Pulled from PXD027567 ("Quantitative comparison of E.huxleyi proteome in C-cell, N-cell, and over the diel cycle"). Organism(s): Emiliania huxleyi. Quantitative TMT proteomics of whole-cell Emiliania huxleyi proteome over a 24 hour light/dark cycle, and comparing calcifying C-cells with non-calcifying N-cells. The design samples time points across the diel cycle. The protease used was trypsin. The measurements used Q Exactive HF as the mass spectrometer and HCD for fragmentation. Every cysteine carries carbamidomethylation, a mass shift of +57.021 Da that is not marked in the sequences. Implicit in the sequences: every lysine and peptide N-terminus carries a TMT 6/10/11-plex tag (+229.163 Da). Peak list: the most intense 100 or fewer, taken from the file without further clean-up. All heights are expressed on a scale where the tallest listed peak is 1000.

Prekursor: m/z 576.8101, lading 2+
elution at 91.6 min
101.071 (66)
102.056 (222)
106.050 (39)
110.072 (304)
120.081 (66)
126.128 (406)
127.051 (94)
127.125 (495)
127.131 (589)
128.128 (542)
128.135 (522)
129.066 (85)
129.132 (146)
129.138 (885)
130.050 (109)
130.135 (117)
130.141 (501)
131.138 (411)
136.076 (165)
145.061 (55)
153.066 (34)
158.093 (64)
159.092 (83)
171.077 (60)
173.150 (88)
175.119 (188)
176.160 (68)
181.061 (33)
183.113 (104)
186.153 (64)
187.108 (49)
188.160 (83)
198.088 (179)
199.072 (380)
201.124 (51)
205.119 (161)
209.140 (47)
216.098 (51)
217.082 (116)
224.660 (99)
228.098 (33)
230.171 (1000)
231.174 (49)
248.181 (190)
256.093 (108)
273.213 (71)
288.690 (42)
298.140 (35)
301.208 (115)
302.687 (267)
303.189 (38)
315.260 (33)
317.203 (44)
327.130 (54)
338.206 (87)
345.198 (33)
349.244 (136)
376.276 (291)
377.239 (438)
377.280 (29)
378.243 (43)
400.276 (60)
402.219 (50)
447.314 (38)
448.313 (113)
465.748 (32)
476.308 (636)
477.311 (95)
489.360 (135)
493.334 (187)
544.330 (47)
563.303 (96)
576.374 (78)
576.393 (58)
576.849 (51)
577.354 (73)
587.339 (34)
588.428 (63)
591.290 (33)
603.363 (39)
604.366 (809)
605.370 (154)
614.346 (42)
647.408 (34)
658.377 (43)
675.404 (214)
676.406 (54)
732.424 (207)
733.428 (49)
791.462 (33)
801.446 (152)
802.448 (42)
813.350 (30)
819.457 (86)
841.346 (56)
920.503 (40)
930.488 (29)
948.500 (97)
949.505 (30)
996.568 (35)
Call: FVQAGSEVS
Posterior probability: 0.99
Precursor mass error: +2.7 ppm
Bonds covered: 8 of 8
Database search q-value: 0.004
Taxon: Emiliania huxleyi
Specificity: one end was not made by the enzyme
Order taken from the database: none
Marked peaks:
m/z 106.050: y1+ +S
m/z 205.119: y2+ +V
m/z 377.239: b1+ +F
m/z 476.308: b2+ +V
m/z 604.366: b3+ +Q
m/z 675.404: b4+ +A
m/z 732.424: b5+ +G
m/z 819.457: b6+ +S
m/z 948.500: b7+ +E
m/z 187.108: y2-H2O+
m/z 587.339: b3-NH3+
m/z 658.377: b4-NH3+
m/z 801.446: b6-H2O+
m/z 930.488: b7-H2O+
m/z 349.244: a1+
m/z 448.313: a2+
m/z 647.408: a4+
m/z 791.462: a6+
m/z 920.503: a7+
m/z 198.088: int(AGS-H2O)
m/z 216.098: int(AGS)
m/z 101.071: immonium Q
m/z 102.056: immonium E
m/z 120.081: immonium F
m/z 230.171: tag ion
m/z 126.128: reporter
m/z 127.125: reporter
m/z 127.131: reporter
m/z 128.128: reporter
m/z 128.135: reporter
m/z 129.132: reporter
m/z 129.138: reporter
m/z 130.135: reporter
m/z 130.141: reporter
m/z 131.138: reporter
m/z 231.174: tag ion isotope
m/z 378.243: b1+ isotope
m/z 477.311: b2+ isotope
m/z 605.370: b3+ isotope
m/z 676.406: b4+ isotope
m/z 733.428: b5+ isotope
m/z 802.448: b6-H2O+ isotope
m/z 949.505: b7+ isotope